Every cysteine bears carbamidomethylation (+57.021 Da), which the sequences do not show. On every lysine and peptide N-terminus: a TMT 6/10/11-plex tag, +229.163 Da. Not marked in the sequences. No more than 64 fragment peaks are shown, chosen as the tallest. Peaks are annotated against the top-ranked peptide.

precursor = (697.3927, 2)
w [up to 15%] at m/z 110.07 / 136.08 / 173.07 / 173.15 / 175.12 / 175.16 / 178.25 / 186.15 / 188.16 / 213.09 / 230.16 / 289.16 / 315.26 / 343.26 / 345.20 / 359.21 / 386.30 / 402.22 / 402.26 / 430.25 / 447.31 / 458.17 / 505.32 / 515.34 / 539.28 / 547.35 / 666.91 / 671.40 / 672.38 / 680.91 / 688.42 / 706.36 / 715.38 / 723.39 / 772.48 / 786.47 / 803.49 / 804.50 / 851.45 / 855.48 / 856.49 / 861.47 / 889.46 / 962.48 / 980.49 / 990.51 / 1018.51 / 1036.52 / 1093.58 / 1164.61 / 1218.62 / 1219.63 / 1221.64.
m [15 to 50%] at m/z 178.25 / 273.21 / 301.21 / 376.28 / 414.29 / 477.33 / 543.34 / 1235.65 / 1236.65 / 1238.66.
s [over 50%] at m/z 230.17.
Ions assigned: 376.28 y1, 505.32 y2, 723.39 y3, 851.45 y4, 980.49 y5, 1093.58 y6, 301.21 b1, 414.29 b2, 543.34 b3, 671.40 b4, 889.46 b5, 1018.51 b6, 706.36 y3-NH3, 962.48 y5-H2O, 273.21 a1, 386.30 a2, 515.34 a3, 861.47 a5, 990.51 a6, 230.17 cleaved tag
Peptide call: AIEQW[+31.9898]EK
Probability correct: 90%
Mass error: +3.9 ppm
Species: Desulfitobacterium hafniense
Observed mass: 1392.771 Da

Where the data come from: The sample was taken from Desulfitobacterium hafniense DCB-2. The sample: strain: DCB-2; material: cells; extract: OFF-Gel peptide fraction; fraction: 02. Peptides were produced with trypsin as the protease. Setup: Orbitrap Fusion Lumos, HCD.